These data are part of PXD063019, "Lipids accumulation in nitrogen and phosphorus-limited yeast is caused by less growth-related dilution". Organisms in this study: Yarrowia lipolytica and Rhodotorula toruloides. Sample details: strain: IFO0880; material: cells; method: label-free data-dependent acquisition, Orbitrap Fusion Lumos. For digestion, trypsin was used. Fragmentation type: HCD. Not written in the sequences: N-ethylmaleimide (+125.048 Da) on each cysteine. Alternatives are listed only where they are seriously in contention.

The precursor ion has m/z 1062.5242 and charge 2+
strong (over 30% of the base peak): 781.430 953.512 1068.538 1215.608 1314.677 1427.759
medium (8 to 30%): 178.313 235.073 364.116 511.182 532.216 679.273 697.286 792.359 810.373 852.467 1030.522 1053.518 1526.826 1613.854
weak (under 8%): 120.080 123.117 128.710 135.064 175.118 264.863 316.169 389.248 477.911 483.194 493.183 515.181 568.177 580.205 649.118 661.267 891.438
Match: SM(ox)EFSVIVFDTAPTGHTLR
Estimated probability: 0.99
PTMs: oxidation on M2; Mass error: -0.9 ppm; Explained intensity: 85%
Assigned peaks: y(11) = 1215.608 | y(12) = 1314.677 | y(13) = 1427.759 | y(7) = 781.430 | y(10) = 1068.538 | y(9) = 953.512 | b(3) = 364.116 | precursor-CH4SO++ = 1030.522 | y(14) = 1526.826 | y(15) = 1613.854 | b(4) = 511.182 | b(6)-H2O = 679.273 | y(8) = 852.467 | b(6) = 697.286 | precursor-H2O++ = 1053.518 | b(2) = 235.073 | b(7) = 810.373 | b(7)-H2O = 792.359 | y(3) = 389.248 | b(5)-H2O = 580.205 | y(1) = 175.118 | immonium F = 120.080